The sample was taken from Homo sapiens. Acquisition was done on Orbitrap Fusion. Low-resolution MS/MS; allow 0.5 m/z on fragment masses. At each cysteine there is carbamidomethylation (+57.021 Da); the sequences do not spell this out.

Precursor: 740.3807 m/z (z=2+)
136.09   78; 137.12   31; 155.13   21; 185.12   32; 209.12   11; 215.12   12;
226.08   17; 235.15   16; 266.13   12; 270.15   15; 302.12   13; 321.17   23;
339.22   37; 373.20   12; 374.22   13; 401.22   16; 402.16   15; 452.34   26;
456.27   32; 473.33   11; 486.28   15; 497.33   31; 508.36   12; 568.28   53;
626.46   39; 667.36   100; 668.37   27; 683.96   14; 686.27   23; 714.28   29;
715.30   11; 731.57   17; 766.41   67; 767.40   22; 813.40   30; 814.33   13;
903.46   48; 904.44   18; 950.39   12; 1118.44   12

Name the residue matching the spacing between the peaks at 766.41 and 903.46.
Between the peaks lies a gap of 137.05, matching histidine (H), for which the residue mass is 137.06.

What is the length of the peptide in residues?
Length: 14 residues.

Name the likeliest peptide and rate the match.
LDYGQHVVAGTPGR[Label:13C(6)15N(4)]
Chance of being right: 99%
Other possibilities: none in contention

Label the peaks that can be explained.
185.12  y1
339.22  y3
497.33  y5
568.28  y6
667.36  y7
766.41  y8
903.46  y9
452.34  y9²⁺
626.46  y12²⁺
683.96  y13²⁺
714.28  b6
813.40  b7
321.17  y3-H2O
374.22  b3-H2O
686.27  a6
731.57  precursor-H2O²⁺
136.09  Imm-Y
668.37  y7 13C
715.30  b6 13C
767.40  y8 13C
814.33  b7 13C
904.44  y9 13C